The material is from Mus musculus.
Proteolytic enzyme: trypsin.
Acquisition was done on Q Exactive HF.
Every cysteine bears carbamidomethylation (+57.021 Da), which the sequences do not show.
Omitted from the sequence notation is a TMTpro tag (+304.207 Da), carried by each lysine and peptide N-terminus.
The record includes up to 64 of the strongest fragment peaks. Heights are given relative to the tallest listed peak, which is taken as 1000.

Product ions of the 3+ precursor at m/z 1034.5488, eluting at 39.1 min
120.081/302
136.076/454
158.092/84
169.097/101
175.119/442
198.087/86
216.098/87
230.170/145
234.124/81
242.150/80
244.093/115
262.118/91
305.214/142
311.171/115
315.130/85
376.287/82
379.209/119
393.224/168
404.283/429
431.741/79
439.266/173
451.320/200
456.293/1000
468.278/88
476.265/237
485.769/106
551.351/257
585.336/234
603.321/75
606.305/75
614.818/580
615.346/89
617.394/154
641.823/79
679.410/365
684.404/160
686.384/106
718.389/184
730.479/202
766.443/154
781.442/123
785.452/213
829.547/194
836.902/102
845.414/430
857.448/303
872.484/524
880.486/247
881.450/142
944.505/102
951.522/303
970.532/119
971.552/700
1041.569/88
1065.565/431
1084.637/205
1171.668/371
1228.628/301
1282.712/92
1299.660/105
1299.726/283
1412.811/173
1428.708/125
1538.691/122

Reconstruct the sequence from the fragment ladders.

Precursor m/z 1034.5488 at 3+ works out to 3100.625 Da neutral mass.

y ions in order from the C-terminus, measured from water plus a proton (19.018):
y1 175.119: +156.101 = R
y(n) 456.293: +281.174 = residues not identified by this step
y(n) 585.336: +129.043 = E
y(n) 684.404: +99.068 = V
y(n) 785.452: +101.048 = T
y(n) 872.484: +87.032 = S
y(n) 971.552: +99.068 = V
y(n) 1084.637: +113.085 = L/I
y(n) 1171.668: +87.031 = S
y(n) 1299.726: +128.058 = Q
y(n) 1412.811: +113.085 = L/I
Remaining mass between the last y ion and MH+: 1688.82 = residues not identified by this step

b series, read from the N-terminus, starting from a proton (1.007):
b1 404.283: +403.276 = V with the terminal +304.21
b2 551.351: +147.068 = F
b3 679.410: +128.059 = Q
b4 766.443: +87.033 = S
b5 880.486: +114.043 = N
b6 951.522: +71.036 = A
b7 1065.565: +114.043 = N
b8 1228.628: +163.063 = Y
b9 1299.660: +71.032 = A
b10 1428.708: +129.048 = E

Between the cleavages of b 1428.708 and y 1412.811, by the precursor mass: 261.12 = tentatively F + N, order unknown

From these steps alone: VFQSNANYAE{261.12}LQSLVSTVE{281.174}R. L stands for leucine or isoleucine, which have the same mass.

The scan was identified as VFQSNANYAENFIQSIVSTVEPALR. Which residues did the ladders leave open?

The gap of 261.12 is NF, calculated 261.111.
The gap of 281.174 is PAL, calculated 281.174.
Peptide mass: 3100.615 Da (calculated).

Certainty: 99%
Ion assignments: 456.293 [y4], 971.552 [y9], 872.484 [y8], 136.076 [immonium Y], 175.119 [y1], 1065.565 [b7], 404.283 [b1], 1171.668 [y11], 679.410 [b3], 951.522 [b6], 120.081 [immonium F], 1228.628 [b8], 1299.726 [y12], 551.351 [b2], 880.486 [b5], 585.336 [y5], 785.452 [y7], 1084.637 [y10], 439.266 [y4-NH3], 1412.811 [y13], 684.404 [y6], 766.443 [b4], 305.214 [cleaved tag], 1428.708 [b10], 244.093 [internal-EN], 1299.660 [b9], 169.097 [internal-PA], 1282.712 [y12-NH3], 262.118 [internal-NF], 216.098 [internal-QS], 198.087 [internal-QS-H2O], 315.130 [internal-AEN], 158.092 [y1-NH3], 376.287 [a1], 234.124 [internal-NF-CO], 242.150 [internal-IQ]